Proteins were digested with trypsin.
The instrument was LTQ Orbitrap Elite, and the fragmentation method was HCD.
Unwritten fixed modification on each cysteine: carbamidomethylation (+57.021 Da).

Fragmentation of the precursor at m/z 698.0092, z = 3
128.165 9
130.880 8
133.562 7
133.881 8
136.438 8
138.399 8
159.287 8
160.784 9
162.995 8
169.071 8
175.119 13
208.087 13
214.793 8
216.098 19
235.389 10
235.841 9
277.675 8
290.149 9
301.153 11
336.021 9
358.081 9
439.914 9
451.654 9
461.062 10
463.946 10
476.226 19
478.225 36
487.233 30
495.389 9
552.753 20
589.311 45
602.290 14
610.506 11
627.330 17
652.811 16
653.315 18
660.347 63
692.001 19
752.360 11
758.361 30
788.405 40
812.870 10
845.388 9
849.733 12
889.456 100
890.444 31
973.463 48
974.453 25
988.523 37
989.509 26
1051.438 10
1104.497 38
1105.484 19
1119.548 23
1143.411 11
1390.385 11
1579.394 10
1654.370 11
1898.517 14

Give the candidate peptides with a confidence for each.
IRPMEMSQMVTQALWDR
Confidence in the match: confident
Could also be: none close

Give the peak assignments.
175.119 -> y1 | 216.098 -> SQ internal | 290.149 -> y2 | 301.153 -> TQA internal | 476.226 -> y3 | 478.225 -> b8-H2O++ | 487.233 -> b8++ | 552.753 -> b9++ | 589.311 -> y4 | 602.290 -> b10++ | 627.330 -> b5 | 652.811 -> b11++ | 653.315 -> b11++ iso1 | 660.347 -> y5 | 692.001 -> parent-H2O+++ | 752.360 -> b13++ | 758.361 -> b6 | 788.405 -> y6 | 889.456 -> y7 | 973.463 -> b8 | 988.523 -> y8 | 1104.497 -> b9

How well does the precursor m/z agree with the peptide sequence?
By calculation the m/z is 698.0094, which means an error of -0.3 ppm.

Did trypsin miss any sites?
No site was missed.